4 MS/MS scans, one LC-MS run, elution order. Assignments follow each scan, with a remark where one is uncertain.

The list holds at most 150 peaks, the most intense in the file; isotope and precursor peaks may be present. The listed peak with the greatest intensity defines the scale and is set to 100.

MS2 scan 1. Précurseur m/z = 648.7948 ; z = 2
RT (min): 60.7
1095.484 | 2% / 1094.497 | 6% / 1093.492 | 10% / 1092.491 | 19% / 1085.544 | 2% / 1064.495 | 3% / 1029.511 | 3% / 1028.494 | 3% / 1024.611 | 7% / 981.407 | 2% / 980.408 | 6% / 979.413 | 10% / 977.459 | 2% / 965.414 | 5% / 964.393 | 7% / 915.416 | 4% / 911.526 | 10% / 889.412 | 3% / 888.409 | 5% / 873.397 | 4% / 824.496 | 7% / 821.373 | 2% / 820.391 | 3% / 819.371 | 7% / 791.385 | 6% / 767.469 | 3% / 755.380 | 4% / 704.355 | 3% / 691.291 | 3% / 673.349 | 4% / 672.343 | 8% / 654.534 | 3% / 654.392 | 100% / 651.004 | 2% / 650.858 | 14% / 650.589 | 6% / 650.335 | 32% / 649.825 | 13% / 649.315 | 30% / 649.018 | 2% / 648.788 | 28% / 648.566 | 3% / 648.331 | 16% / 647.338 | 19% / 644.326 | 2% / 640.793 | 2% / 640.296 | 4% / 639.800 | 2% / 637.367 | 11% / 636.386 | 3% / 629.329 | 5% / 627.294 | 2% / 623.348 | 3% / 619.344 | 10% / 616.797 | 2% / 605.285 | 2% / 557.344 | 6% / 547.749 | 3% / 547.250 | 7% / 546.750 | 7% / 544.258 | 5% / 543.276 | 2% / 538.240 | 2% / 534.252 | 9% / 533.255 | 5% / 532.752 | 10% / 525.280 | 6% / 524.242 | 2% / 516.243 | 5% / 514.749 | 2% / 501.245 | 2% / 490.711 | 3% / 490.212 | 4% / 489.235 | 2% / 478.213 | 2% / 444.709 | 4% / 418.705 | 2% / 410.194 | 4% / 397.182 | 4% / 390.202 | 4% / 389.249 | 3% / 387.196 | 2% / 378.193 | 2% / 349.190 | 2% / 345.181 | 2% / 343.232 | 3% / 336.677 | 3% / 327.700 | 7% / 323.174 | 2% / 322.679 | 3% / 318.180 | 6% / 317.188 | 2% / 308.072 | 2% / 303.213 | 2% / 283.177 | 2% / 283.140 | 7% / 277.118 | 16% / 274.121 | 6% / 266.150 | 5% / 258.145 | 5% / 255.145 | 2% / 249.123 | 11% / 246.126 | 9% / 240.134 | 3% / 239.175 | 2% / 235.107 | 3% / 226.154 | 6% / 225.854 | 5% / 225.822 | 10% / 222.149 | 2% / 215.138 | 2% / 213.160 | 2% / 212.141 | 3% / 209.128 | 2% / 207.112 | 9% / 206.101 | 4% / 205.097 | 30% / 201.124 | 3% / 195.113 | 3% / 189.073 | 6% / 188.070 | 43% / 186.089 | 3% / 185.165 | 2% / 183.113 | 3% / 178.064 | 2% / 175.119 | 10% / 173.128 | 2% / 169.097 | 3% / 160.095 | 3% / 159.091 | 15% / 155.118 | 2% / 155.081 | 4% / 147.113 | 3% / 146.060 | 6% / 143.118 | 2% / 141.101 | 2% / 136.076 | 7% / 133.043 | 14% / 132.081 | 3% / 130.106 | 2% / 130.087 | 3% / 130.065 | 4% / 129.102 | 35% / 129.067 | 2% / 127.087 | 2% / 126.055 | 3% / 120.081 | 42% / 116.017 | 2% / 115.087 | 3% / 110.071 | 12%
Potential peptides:
1. KPGQNFM(ox)C(cam)LW: secure
Molecular formula: C58H85N15O15S2 | Monoisotopic mass: 1295.5791 Da | Precursor mass error: -3.1 ppm | Explained intensity: 27% | Protein match: AT-rich interactive domain-containing protein 2 (ARID2, Q68CP9) | Residues: 1627-1636 | Order not fixed by the main ion series: K1-P2, Q4-N5
Fragment assignments: [(120.081, "immonium F"), (205.097, "y(1)+"), (1092.491, "b(9)+"), (159.091, "immonium W"), (133.043, "immonium C(cam)"), (1093.492, "b(9)+ isotope"), (979.413, "b(8)+"), (672.343, "b(6)+"), (819.371, "b(7)+"), (547.250, "b(9)++ isotope"), (283.140, "int PGQ"), (546.750, "b(9)++"), (791.385, "a(7)+"), (318.180, "y(2)+"), (980.408, "b(8)+ isotope"), (1094.497, "b(9)+ 2nd isotope"), (226.154, "b(2)+"), (525.280, "b(5)+"), (266.150, "b(3)-NH3+"), (490.212, "b(8)++"), (673.349, "b(6)+ isotope"), (397.182, "int PGQN"), (206.101, "y(1)+ isotope"), (915.416, "b(8)-CH4SO+"), (755.380, "b(7)-CH4SO+"), (410.194, "b(7)++"), (1028.494, "b(9)-CH4SO+"), (1064.495, "a(9)+"), (160.095, "immonium W isotope"), (547.749, "b(9)++ 2nd isotope"), (490.711, "b(8)++ isotope"), (336.677, "b(6)++"), (616.797, "p-CH4SO++"), (538.240, "b(9)-NH3++"), (478.213, "y(3)+"), (283.177, "b(3)+"), (209.128, "b(2)-NH3+"), (981.407, "b(8)+ 2nd isotope")]

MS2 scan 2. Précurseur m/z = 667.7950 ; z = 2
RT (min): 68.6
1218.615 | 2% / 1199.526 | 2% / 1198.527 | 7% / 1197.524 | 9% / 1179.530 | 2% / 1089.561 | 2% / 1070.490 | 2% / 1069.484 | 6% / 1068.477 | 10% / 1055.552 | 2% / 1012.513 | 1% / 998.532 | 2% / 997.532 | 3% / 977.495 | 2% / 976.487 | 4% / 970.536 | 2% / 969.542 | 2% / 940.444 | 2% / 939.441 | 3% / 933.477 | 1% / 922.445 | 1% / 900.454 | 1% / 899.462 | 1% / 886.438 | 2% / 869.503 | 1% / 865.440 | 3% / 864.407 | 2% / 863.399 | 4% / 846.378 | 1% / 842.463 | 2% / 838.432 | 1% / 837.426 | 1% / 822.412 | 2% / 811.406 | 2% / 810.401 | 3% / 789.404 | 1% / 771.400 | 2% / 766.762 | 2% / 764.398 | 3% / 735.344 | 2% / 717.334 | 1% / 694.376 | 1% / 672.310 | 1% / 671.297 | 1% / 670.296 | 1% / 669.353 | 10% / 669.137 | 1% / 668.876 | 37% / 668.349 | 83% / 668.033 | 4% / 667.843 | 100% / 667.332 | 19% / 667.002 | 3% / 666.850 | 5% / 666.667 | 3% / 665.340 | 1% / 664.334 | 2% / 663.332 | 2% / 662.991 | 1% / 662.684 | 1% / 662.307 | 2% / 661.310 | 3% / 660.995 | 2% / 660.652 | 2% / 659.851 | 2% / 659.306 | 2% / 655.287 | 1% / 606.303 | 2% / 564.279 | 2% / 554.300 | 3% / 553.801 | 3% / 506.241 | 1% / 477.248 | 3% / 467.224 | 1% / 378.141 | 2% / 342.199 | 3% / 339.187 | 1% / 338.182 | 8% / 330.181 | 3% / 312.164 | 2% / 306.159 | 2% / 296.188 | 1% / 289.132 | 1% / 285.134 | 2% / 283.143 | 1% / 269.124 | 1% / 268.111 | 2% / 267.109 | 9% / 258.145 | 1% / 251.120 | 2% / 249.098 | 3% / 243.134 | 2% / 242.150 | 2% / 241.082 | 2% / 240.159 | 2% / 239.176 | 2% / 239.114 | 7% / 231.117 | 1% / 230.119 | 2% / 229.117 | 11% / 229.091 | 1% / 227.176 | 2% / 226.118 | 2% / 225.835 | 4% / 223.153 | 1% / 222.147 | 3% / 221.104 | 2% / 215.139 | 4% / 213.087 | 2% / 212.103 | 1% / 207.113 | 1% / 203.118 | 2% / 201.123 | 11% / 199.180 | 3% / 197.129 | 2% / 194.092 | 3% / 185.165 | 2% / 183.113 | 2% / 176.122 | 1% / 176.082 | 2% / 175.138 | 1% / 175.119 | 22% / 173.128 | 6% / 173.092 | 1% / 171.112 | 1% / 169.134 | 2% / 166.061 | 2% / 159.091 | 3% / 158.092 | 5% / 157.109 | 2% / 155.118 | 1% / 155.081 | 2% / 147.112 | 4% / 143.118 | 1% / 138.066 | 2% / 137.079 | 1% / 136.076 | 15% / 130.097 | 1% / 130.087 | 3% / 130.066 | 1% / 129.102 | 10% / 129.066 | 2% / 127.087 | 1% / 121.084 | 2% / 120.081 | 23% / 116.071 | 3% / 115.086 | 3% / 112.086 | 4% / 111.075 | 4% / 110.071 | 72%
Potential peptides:
1. HEEEFD(-h2o)LFMR: probable
Molecular formula: C60H83N15O18S | Monoisotopic mass: 1333.5761 Da | Precursor mass error: -0.5 ppm | Explained intensity: 29% | Protein match: SWI/SNF-related matrix-associated actin-dependent regulator of chromatin subfamily A member 4 (SMARCA4, P51532) | Residues: 1309-1318 | Order not fixed by the main ion series: D6-F8
Fragment assignments: [(110.071, "immonium H"), (120.081, "immonium F"), (175.119, "y(1)+"), (1068.477, "y(8)+"), (267.109, "b(2)+"), (1197.524, "y(9)+"), (1198.527, "y(9)+ isotope"), (239.114, "a(2)+"), (1069.484, "y(8)+ isotope"), (158.092, "y(1)-NH3+"), (112.086, "immonium R-NH3"), (111.075, "immonium H isotope"), (810.401, "y(6)+"), (939.441, "y(7)+"), (249.098, "b(2)-H2O+"), (306.159, "y(2)+"), (378.141, "b(3)-H2O+"), (1199.526, "y(9)+ 2nd isotope"), (811.406, "y(6)+ isotope"), (663.332, "y(5)+"), (1070.490, "y(8)+ 2nd isotope"), (268.111, "b(2)+ isotope"), (664.334, "y(5)+ isotope"), (940.444, "y(7)+ isotope"), (121.084, "immonium F isotope"), (157.109, "y(1)-H2O+"), (289.132, "y(2)-NH3+"), (176.122, "y(1)+ isotope"), (665.340, "y(5)+ 2nd isotope")]

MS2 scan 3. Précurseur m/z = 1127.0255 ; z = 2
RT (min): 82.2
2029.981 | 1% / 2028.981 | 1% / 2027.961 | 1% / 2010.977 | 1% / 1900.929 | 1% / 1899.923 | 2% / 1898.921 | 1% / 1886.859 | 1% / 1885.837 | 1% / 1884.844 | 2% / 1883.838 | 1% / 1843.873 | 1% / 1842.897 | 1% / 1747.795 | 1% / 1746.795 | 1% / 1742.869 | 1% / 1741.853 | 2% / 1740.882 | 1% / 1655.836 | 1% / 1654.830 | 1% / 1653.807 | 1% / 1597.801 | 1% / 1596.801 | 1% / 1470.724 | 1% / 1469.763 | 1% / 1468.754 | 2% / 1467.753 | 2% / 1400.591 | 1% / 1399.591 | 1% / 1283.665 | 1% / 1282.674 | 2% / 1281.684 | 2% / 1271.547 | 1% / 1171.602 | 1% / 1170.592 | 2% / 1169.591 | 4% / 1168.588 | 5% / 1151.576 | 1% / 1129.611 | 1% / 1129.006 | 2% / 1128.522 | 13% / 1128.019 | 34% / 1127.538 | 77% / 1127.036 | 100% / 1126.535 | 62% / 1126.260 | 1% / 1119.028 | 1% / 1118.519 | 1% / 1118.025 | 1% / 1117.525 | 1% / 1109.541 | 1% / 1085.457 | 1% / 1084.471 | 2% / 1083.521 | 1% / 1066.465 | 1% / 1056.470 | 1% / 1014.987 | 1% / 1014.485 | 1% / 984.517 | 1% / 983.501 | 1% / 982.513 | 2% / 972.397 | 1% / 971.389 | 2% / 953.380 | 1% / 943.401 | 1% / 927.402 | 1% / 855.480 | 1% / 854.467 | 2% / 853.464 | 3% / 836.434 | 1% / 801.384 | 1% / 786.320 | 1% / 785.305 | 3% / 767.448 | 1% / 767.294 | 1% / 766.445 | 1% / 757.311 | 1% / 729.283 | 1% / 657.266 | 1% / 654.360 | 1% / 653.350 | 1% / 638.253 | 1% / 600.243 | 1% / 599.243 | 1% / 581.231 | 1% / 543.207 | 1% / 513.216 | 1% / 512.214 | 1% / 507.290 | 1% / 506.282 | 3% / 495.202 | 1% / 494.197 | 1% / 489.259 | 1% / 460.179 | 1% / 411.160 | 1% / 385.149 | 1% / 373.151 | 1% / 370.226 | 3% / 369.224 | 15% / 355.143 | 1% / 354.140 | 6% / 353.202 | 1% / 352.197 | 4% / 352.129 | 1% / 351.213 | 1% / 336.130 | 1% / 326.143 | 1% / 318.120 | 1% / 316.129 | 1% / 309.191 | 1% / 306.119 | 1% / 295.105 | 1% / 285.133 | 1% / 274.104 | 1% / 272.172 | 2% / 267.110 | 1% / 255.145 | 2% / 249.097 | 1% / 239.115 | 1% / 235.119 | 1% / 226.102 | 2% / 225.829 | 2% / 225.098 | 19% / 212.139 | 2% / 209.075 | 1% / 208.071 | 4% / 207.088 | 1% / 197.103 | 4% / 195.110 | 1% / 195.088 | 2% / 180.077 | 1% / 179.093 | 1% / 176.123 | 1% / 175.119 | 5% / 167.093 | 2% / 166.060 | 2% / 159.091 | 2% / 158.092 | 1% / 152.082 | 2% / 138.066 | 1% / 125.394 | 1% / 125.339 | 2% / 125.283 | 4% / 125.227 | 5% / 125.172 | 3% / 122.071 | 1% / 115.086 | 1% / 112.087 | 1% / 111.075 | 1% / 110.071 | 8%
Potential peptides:
1. SHEGTSGEWIWESLFHPPR isolated at M+1: secure
Molecular formula: C103H142N28O30 | Monoisotopic mass: 2251.0447 Da | Explained intensity: 78% | Protein match: AT-rich interactive domain-containing protein 2 (ARID2, Q68CP9) | Residues: 256-274 | Order not fixed by the main ion series: S1-H2
Fragment assignments: [(1127.036, "p++ isotope"), (1127.538, "p++ 2nd isotope"), (1126.535, "p++"), (225.098, "b(2)+"), (369.224, "y(3)+"), (110.071, "immonium H"), (354.140, "b(3)+"), (175.119, "y(1)+"), (1168.588, "y(9)+"), (352.197, "y(3)-NH3+"), (1169.591, "y(9)+ isotope"), (197.103, "a(2)+"), (370.226, "y(3)+ isotope"), (853.464, "y(7)+"), (785.305, "b(8)+"), (506.282, "y(4)+"), (1468.754, "y(11)+ isotope"), (272.172, "y(2)+"), (1899.923, "y(16)+ isotope"), (971.389, "b(9)+"), (1884.844, "b(16)+ isotope"), (226.102, "b(2)+ isotope"), (1084.471, "b(10)+"), (1281.684, "y(10)+"), (982.513, "y(8)+"), (1467.753, "y(11)+"), (255.145, "y(2)-NH3+"), (159.091, "immonium W"), (854.467, "y(7)+ isotope"), (1170.592, "y(9)+ 2nd isotope"), (1883.838, "b(16)+"), (653.350, "y(5)+"), (1653.807, "y(13)+"), (411.160, "b(4)+"), (494.197, "b(5)-H2O+"), (336.130, "b(3)-H2O+"), (1469.763, "y(11)+ 2nd isotope"), (1118.519, "p-H2O++ 2nd isotope"), (1898.921, "y(16)+"), (267.110, "int HE"), (207.088, "b(2)-H2O+"), (1118.025, "p-H2O++ isotope"), (512.214, "b(5)+"), (355.143, "int GEW-H2O"), (972.397, "b(9)+ isotope"), (2027.961, "y(17)+"), (2028.981, "y(17)+ isotope"), (2029.981, "y(17)+ 2nd isotope"), (316.129, "int EW"), (351.213, "y(3)-H2O+"), (1117.525, "p-H2O++"), (1885.837, "b(16)+ 2nd isotope"), (1900.929, "y(16)+ 2nd isotope"), (353.202, "y(3)-NH3+ isotope"), (249.097, "int HE-H2O"), (235.119, "int HP"), (581.231, "b(6)-H2O+"), (638.253, "b(7)-H2O+"), (1597.801, "y(12)+ isotope"), (1747.795, "b(15)+ isotope"), (1014.987, "y(17)++ isotope"), (460.179, "int SGEW"), (1119.028, "p-H2O++ 3rd isotope"), (373.151, "int GEW"), (767.294, "b(8)-H2O+"), (1056.470, "a(10)+"), (1066.465, "b(10)-H2O+"), (495.202, "b(5)-H2O+ isotope"), (1596.801, "y(12)+"), (285.133, "int FH"), (757.311, "a(8)+"), (599.243, "b(6)+"), (489.259, "y(4)-NH3+"), (767.448, "y(6)+ isotope"), (1400.591, "b(12)+ isotope"), (766.445, "y(6)+"), (239.115, "int HE-CO"), (513.216, "b(5)+ isotope"), (274.104, "int SGE"), (1171.602, "y(9)+ 3rd isotope"), (953.380, "b(9)-H2O+"), (326.143, "a(3)+"), (1014.485, "y(17)++"), (111.075, "immonium H isotope"), (112.087, "immonium R-NH3"), (1399.591, "b(12)+"), (836.434, "y(7)-NH3+"), (176.123, "y(1)+ isotope"), (1746.795, "b(15)+"), (158.092, "y(1)-NH3+"), (600.243, "b(6)+ isotope"), (1151.576, "y(9)-NH3+")]

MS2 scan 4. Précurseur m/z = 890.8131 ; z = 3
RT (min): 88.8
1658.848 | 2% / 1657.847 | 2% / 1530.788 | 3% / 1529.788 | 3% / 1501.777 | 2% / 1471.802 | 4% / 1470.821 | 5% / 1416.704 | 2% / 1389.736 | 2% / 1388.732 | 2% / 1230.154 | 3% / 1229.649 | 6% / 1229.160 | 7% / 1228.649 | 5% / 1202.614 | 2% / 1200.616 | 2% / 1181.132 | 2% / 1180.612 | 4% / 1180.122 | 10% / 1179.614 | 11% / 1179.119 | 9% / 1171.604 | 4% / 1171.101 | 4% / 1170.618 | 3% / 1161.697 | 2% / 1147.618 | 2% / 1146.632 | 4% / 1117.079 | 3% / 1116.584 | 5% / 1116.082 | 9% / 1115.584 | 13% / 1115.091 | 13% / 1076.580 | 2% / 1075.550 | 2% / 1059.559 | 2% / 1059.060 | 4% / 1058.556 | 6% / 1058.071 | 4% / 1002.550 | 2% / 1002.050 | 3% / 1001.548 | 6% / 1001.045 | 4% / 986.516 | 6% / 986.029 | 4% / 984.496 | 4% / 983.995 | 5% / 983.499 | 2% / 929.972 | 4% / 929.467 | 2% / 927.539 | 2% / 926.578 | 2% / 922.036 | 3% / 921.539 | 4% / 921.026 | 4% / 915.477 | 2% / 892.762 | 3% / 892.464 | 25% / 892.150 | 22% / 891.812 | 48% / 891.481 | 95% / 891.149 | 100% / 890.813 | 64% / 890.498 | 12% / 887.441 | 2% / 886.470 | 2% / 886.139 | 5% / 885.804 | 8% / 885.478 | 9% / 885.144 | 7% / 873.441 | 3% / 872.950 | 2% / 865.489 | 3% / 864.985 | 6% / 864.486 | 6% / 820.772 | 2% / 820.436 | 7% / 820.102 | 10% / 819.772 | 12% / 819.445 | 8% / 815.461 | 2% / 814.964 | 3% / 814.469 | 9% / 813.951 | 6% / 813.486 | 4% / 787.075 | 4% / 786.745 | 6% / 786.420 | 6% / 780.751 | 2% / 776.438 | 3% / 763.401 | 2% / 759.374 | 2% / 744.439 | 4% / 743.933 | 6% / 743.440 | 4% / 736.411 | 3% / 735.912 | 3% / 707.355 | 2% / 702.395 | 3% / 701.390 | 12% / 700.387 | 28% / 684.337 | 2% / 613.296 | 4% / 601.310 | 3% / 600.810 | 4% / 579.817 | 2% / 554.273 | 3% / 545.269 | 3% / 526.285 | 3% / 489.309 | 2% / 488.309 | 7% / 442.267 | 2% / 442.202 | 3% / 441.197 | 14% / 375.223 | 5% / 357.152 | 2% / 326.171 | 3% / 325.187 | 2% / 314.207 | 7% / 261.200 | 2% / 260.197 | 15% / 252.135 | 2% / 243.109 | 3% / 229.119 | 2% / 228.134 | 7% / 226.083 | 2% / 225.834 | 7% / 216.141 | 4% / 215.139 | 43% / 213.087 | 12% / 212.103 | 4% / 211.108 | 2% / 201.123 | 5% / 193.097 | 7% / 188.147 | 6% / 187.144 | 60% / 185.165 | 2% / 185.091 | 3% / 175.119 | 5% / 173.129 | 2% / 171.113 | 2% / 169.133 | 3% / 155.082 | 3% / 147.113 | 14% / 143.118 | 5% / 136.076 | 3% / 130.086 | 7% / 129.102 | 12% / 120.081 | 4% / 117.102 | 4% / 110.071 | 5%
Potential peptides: no peptide assigned

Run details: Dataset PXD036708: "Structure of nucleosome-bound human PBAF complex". Sample species: Homo sapiens. Experimental condition: strain: Expi293F; material: purified recombinant PBAF complex bound to acetylated nucleosome; treatment: DSS cross-linking with ADP-BeF3. Cleavage enzyme: trypsin. Spectra were recorded on Q Exactive using HCD fragmentation.